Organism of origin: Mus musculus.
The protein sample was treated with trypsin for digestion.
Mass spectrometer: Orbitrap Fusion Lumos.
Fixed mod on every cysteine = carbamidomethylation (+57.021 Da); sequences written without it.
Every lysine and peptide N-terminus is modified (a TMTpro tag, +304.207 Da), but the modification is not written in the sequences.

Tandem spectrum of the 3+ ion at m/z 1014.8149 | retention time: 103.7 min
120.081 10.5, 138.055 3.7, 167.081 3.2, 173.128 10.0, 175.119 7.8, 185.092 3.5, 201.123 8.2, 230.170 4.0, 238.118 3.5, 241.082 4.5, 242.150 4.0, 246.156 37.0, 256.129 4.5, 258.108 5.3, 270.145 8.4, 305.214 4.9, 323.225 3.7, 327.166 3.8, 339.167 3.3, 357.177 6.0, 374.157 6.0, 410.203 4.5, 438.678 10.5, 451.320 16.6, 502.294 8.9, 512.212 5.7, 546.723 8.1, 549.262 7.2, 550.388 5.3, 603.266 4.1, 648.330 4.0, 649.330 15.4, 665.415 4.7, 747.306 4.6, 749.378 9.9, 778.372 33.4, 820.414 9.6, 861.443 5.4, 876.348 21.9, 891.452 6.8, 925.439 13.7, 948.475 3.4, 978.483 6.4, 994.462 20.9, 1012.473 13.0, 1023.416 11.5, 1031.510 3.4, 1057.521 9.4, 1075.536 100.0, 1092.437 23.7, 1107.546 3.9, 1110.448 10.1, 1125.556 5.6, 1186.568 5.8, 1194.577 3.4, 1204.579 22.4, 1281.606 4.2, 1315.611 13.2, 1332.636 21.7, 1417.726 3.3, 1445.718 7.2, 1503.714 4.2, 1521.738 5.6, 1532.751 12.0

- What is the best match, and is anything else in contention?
  S[Phospho]QM[Oxidation]EFSISSLSIQEPSAATVTSDAR [confident, 99%]

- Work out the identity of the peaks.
  175.119 y1 +R | 246.156 y2 +A | 549.262 y5 +TSD | 648.330 y6 +V | 749.378 y7 +T | 820.414 y8 +A | 891.452 y9 +A | 978.483 y10 +S | 1075.536 y11 +P | 1204.579 y12 +E | 1332.636 y13 +Q | 1445.718 y14 +I | 1532.751 y15 +S | 747.306 b3 +S[Phospho]QM[Oxidation] | 876.348 b4 +E | 1023.416 b5 +F | 1110.448 b6 +S | 1057.521 y11-H2O | 1186.568 y12-H2O | 1315.611 y13-NH3 | 502.294 b2-H3PO4 | 649.330 b3-H3PO4 | 778.372 b4-H3PO4 | 925.439 b5-H3PO4 | 1012.473 b6-H3PO4 | 1092.437 b6-H2O | 1125.556 b7-H3PO4 | 167.081 int PS-H2O | 173.128 int SI-CO | 185.092 int PS | 201.123 int SI | 238.118 int PSA-H2O | 242.150 int IQ | 256.129 int PSA | 258.108 int QE | 327.166 int PSAA | 120.081 immonium F | 305.214 cleaved tag

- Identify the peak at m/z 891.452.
  mz=891.452; ion=y9; description=the last 9 residues (AATVTSDAR), charge 1+

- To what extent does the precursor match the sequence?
  +0.1 ppm, based on a calculated m/z of 1014.8148.